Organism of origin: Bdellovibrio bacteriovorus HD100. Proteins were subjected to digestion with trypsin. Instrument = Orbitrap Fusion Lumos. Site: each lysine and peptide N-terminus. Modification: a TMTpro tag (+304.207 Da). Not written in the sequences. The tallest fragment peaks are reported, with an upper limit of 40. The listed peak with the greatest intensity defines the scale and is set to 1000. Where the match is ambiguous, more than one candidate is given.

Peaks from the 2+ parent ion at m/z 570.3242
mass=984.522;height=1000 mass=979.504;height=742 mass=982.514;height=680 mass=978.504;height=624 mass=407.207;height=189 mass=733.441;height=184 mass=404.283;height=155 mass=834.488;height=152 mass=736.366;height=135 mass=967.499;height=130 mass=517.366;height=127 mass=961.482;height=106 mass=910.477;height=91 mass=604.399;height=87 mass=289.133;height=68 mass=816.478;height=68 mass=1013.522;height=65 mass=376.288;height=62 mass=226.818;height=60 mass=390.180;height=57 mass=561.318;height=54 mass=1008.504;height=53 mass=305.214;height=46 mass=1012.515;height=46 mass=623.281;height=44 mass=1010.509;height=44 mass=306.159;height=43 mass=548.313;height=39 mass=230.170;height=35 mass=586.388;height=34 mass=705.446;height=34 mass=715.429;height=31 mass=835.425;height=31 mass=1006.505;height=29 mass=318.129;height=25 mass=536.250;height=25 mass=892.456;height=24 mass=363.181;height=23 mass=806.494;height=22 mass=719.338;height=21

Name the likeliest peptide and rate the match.
VLSETMR (confidence 0.99)

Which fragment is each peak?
{"y3": 407.207, "b4": 733.441, "b1": 404.283, "b5": 834.488, "y6": 736.366, "b2": 517.366, "b3": 604.399, "y2-NH3": 289.133, "b5-H2O": 816.478, "a1": 376.288, "y3-NH3": 390.180, "parent-H2O++": 561.318, "tag ion": 305.214, "y5": 623.281, "y2": 306.159, "b3-H2O": 586.388, "a4": 705.446, "b4-H2O": 715.429, "internal SET": 318.129, "y4": 536.250, "a5": 806.494, "y6-NH3": 719.338}

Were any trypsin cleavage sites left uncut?
There are none.

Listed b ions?
b1, b2, b3, b4 and b5.

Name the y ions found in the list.
y2, y3, y4, y5 and y6.